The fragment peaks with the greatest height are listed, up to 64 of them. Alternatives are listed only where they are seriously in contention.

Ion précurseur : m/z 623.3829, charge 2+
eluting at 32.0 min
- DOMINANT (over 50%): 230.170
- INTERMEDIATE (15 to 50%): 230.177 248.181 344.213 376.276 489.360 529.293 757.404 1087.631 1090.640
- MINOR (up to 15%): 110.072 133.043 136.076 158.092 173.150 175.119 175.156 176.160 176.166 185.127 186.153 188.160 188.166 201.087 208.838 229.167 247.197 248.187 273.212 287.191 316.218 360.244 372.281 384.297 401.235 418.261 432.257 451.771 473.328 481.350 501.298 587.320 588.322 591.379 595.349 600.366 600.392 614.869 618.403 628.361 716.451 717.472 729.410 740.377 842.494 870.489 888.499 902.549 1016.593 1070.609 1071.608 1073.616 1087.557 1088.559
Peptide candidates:
#1 (+229.16)-NGQVEIK(+229.16)	0.99
Molecular formula: C49[13C]8H98N12[15N]2O16
Matched intensity: 55%
Bonds covered: 6 of 6
Taxon: Homo sapiens
Precursor neutral mass: 1244.751 Da
Residues the ladder does not order: none
What each peak is: 376.276 is y1, 489.360 is y2, 618.403 is y3, 717.472 is y4, 902.549 is y6, 344.213 is b1, 401.235 is b2, 529.293 is b3, 628.361 is b4, 757.404 is b5, 870.489 is b6, 600.392 is y3-H2O, 740.377 is b5-NH3, 316.218 is a1, 501.298 is a3, 600.366 is a4, 729.410 is a5, 842.494 is a6, 614.869 is parent-NH3(2+), 230.170 is cleaved tag

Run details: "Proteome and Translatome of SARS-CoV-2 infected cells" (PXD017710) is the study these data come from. This sample is of Homo sapiens origin. Methanol/chloroform precipitation, urea lysis, LysC/trypsin digestion, C18 SepPak desalting, TMT labelling, pooling, high-pH reversed-phase fractionation (8 fractions); Q Exactive HF. Recorded for this sample: run type: fraction series; material: cells; fraction: 4. The peptides come from proteins digested with trypsin. Acquisition details: instrument Q Exactive HF, fragmentation HCD.